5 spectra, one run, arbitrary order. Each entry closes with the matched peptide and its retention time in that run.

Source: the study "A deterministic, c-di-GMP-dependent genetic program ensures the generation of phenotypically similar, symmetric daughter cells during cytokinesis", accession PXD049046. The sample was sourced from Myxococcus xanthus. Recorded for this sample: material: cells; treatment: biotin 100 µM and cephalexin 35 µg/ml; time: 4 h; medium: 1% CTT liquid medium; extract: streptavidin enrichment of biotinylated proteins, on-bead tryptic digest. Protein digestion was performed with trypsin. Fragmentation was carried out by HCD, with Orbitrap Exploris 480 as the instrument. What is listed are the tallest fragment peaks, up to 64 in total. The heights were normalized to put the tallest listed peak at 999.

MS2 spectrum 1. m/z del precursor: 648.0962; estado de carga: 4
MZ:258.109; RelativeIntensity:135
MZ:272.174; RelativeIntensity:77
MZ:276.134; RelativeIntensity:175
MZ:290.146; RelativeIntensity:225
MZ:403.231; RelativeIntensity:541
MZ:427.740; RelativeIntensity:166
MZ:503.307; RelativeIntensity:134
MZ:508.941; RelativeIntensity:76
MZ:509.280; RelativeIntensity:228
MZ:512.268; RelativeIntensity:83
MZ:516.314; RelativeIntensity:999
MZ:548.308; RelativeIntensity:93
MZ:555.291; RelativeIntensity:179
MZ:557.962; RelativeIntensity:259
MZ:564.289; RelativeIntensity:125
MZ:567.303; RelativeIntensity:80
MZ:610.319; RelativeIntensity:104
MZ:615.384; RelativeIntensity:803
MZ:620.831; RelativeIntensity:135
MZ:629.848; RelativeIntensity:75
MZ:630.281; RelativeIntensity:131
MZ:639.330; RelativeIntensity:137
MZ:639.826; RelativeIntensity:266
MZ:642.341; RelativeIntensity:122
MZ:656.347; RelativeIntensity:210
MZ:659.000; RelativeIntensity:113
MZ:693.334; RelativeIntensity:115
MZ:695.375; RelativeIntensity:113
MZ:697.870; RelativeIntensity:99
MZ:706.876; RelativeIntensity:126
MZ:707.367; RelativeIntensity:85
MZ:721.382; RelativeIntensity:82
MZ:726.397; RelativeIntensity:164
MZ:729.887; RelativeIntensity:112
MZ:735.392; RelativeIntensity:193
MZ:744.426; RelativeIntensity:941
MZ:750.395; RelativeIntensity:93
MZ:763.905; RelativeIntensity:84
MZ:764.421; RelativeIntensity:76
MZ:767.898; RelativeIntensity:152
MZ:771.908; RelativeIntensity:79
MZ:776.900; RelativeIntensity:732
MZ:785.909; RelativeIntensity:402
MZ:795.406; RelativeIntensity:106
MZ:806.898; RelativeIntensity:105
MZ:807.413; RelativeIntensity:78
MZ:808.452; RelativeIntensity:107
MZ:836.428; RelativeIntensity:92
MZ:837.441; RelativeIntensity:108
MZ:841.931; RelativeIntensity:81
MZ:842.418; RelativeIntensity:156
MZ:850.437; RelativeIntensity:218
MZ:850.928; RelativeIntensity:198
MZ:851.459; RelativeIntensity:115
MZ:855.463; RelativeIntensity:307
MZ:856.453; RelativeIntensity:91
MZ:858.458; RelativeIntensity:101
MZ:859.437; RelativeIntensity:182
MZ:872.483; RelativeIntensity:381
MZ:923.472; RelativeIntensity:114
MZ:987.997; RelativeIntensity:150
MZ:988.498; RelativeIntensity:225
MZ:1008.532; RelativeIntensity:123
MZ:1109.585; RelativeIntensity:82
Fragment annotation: 258.109 [internal QE], 276.134 [internal FQ], 290.146 [y2], 403.231 [y3], 427.740 [y7-18(2+)], 516.314 [y4], 555.291 [b5], 564.289 [b10(2+)], 615.384 [y5], 620.831 [b11(2+)], 656.347 [b12(2+)], 659.000 [b18(3+)], 697.870 [b13-18(2+)], 706.876 [b13(2+)], 735.392 [b14(2+)], 744.426 [y6], 776.900 [b15-18(2+)], 785.909 [b15(2+)], 850.437 [b16-18(2+)], 850.928 [b16-17(2+)], 855.463 [y7-17], 859.437 [b16(2+)], 872.483 [y7], 923.472 [b17(2+)], 987.997 [b18(2+)], 988.498 [b18(2+)+i]
Assignment: RPEATSKVEELATGTFQEVILDR
Confidence: 99%
Runners-up: nothing close
tR = 36.8 min

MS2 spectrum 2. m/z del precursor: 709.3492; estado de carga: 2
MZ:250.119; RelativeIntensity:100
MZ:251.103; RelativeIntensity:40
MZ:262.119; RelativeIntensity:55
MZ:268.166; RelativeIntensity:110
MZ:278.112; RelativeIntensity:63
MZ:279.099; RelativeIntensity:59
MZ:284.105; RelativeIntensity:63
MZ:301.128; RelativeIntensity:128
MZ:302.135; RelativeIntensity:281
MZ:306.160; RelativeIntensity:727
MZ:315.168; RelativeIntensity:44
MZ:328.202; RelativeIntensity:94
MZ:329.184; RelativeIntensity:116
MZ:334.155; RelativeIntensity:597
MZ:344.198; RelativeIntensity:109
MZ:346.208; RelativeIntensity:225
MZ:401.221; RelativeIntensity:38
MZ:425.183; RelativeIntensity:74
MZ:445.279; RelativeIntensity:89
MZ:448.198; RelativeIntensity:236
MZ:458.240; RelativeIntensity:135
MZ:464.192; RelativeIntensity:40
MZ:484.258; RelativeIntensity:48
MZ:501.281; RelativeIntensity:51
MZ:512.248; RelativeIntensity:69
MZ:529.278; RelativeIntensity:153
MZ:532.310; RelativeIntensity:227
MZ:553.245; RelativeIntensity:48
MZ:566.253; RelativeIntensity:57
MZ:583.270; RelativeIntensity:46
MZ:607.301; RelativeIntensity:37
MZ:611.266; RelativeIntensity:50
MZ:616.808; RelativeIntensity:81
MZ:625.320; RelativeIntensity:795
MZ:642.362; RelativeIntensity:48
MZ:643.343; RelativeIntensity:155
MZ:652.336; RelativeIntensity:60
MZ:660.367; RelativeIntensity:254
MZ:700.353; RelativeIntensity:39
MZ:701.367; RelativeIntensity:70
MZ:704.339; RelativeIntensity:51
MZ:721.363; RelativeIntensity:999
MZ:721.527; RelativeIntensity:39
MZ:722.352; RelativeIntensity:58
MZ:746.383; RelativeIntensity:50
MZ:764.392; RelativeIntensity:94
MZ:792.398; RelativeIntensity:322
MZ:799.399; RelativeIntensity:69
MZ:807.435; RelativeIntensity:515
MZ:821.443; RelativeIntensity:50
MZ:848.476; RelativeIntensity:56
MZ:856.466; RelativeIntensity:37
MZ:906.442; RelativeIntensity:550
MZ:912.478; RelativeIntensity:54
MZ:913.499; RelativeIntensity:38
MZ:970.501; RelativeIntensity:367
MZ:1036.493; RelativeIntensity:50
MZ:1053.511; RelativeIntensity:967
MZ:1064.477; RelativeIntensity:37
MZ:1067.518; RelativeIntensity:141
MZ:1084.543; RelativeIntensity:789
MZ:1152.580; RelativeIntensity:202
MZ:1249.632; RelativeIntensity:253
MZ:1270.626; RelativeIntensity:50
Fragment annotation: 250.119 [internal NY-28], 278.112 [internal NY], 301.128 [internal WN], 306.160 [a2], 315.168 [internal QSV], 329.184 [y3-17], 334.155 [b2], 346.208 [y3], 425.183 [internal NYF], 445.279 [y4], 448.198 [b3], 464.192 [internal WNY], 532.310 [y5], 553.245 [internal NYFQ], 583.270 [a4], 611.266 [b4], 642.362 [y6-18], 643.343 [y6-17], 660.367 [y6], 807.435 [y7], 970.501 [y8], 1067.518 [y9-17], 1084.543 [y9], 1270.626 [y10]
Assignment: FWNYFQSVQAK
Confidence: 99%
Runners-up: nothing close
tR = 27.6 min

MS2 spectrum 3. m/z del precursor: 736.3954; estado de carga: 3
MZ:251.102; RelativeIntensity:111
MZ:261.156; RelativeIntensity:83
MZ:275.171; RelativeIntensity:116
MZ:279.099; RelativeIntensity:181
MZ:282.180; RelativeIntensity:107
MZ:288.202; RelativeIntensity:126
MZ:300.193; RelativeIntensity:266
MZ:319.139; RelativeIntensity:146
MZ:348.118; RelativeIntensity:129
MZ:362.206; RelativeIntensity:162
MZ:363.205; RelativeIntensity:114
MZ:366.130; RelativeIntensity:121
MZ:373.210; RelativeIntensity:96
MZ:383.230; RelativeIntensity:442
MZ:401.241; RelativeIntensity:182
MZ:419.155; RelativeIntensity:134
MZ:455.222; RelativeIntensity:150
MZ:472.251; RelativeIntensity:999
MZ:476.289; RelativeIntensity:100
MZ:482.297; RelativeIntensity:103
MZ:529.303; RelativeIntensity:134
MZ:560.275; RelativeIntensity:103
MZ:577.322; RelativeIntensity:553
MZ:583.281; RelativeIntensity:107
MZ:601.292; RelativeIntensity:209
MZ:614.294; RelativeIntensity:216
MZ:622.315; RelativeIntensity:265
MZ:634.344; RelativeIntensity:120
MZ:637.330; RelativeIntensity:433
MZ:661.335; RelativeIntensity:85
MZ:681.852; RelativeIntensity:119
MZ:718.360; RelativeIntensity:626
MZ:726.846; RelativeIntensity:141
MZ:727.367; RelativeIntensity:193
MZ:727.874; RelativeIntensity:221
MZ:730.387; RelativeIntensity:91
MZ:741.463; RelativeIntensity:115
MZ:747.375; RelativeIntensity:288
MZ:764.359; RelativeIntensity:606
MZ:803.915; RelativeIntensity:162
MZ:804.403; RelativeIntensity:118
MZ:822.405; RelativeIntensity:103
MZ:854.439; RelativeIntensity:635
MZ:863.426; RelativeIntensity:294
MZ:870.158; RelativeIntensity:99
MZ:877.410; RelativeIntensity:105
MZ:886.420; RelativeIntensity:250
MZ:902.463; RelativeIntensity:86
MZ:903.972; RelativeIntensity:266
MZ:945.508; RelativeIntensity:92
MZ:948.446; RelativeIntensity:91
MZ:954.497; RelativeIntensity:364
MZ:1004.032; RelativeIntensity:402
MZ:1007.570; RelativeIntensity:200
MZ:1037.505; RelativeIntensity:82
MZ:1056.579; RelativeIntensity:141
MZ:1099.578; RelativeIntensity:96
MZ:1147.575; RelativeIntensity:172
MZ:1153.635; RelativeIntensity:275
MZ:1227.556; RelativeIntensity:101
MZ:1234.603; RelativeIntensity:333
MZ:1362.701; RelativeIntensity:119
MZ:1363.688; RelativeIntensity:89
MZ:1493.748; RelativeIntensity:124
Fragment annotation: 261.156 [y2], 282.180 [b3-18], 300.193 [b3], 383.230 [b4-18], 401.241 [b4], 455.222 [y4-17], 472.251 [y4], 482.297 [b5-18], 583.281 [y5-18], 601.292 [y5], 681.852 [y12(2+)], 730.387 [precursor-18(3+)], 747.375 [y13(2+)], 764.359 [y6], 803.915 [y14(2+)], 854.439 [y15(2+)], 863.426 [y7], 903.972 [y16(2+)], 954.497 [y17(2+)], 1004.032 [y18(2+)], 1147.575 [y10], 1234.603 [y11], 1362.701 [y12], 1493.748 [y13]
Assignment: TVVTVTIMKSGNLVYEPNNK
Confidence: 99%
Runners-up: nothing close
tR = 25.1 min

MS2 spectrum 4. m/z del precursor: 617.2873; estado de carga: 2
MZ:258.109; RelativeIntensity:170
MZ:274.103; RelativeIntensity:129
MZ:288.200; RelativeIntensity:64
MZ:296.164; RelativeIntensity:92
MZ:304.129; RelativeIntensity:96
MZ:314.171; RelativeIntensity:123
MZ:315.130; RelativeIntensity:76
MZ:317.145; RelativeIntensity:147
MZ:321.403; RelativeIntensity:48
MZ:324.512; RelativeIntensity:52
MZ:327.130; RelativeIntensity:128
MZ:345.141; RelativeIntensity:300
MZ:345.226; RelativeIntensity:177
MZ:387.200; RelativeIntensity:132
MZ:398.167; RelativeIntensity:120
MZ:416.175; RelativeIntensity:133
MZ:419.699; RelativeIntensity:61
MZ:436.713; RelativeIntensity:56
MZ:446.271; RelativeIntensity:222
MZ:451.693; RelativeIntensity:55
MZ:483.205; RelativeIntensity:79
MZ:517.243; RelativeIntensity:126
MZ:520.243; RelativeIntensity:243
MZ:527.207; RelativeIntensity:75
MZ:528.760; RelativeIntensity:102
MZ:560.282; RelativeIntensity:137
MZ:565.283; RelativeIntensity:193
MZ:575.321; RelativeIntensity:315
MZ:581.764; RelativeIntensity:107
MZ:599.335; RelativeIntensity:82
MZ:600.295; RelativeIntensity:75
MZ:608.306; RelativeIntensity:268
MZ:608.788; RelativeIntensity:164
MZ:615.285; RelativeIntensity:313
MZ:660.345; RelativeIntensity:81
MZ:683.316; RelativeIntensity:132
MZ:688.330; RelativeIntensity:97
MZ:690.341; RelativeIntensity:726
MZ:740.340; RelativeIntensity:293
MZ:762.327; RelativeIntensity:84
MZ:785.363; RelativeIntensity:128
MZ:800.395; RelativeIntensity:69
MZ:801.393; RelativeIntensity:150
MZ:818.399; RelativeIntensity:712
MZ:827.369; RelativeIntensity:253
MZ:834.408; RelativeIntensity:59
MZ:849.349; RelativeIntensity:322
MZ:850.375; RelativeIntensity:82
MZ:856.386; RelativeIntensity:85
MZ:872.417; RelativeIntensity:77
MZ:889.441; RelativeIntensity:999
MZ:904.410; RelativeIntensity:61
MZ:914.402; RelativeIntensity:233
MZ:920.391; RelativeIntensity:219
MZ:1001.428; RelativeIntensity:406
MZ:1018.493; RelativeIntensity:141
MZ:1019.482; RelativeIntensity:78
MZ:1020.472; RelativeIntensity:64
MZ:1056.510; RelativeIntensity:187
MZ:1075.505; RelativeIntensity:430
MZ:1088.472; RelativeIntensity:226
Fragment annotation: 258.109 [internal GEA], 274.103 [internal SGE], 288.200 [y2], 315.130 [internal AQD], 317.145 [a4], 327.130 [b4-18], 345.141 [b4], 345.226 [y3], 398.167 [b5-18], 416.175 [b5], 436.713 [y8-17(2+)], 446.271 [y4], 527.207 [b6-17], 575.321 [y5], 581.764 [y11(2+)], 690.341 [y6], 800.395 [y7-18], 818.399 [y7], 872.417 [y8-17], 889.441 [y8], 1018.493 [y9], 1075.505 [y10]
Assignment: ASGEAQDETGLR
Confidence: 99%
Runners-up: nothing close
Further peaks fit a co-eluting peptide: EALASM[Oxidation]GGNPDR [z=2] - 314.171 [b3], 387.200 [y3], 615.285 [y6], 849.349 [y8], 920.391 [y9]
tR = 9.4 min

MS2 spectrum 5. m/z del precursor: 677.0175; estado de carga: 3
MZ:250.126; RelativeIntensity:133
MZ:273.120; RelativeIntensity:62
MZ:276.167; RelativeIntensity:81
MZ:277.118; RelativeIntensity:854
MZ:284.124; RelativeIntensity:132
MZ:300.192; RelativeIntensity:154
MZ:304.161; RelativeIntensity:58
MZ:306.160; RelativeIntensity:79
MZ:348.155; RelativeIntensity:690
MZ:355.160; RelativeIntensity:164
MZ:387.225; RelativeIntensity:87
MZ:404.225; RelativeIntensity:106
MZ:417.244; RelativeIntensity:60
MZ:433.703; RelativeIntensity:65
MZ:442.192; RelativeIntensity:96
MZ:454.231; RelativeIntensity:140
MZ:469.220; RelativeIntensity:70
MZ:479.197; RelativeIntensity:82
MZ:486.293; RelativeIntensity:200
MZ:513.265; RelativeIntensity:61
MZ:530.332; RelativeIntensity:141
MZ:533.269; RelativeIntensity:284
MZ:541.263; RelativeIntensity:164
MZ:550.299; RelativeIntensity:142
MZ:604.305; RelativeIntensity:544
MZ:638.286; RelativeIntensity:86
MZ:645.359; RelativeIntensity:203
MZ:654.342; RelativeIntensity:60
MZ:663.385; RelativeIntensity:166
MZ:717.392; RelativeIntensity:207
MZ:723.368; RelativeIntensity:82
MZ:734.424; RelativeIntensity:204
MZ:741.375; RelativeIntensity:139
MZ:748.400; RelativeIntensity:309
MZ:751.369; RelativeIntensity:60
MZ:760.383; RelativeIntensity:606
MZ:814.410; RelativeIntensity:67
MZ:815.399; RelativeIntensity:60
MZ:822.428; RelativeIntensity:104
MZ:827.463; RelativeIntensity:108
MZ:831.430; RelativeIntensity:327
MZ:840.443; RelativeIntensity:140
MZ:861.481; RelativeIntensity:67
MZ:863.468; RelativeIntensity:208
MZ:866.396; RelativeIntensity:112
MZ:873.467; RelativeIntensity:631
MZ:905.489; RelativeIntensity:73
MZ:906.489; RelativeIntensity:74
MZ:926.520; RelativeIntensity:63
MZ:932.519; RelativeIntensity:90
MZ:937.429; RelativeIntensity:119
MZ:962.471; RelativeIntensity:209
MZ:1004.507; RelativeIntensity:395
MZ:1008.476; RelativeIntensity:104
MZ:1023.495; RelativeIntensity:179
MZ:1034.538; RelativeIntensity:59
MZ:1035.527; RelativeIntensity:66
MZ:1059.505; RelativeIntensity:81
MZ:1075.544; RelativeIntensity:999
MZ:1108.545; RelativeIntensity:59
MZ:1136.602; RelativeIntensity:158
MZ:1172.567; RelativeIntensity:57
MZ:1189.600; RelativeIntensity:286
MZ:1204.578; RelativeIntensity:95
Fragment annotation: 276.167 [y2], 284.124 [internal PAD], 300.192 [b3], 355.160 [internal PADA], 387.225 [b4], 404.225 [y3], 454.231 [internal PADAV], 533.269 [y4], 604.305 [y5], 717.392 [y6], 723.368 [b8-18], 741.375 [b8], 814.410 [y7-17], 822.428 [b9-18], 831.430 [y7], 840.443 [b9], 962.471 [y8], 1172.567 [y10-17], 1189.600 [y10]
Assignment: SLVSPADAVINMNLAEQTR
Confidence: 99%
Runners-up: nothing close
Further peaks fit a co-eluting peptide: FEAMIDDLIER [z=2] - 277.118 [b2], 304.161 [y2], 348.155 [b3], 417.244 [y3], 479.197 [b4], 530.332 [y4], 645.359 [y5], 760.383 [y6], 873.467 [y7], 1004.507 [y8], 1075.544 [y9]
tR = 30.4 min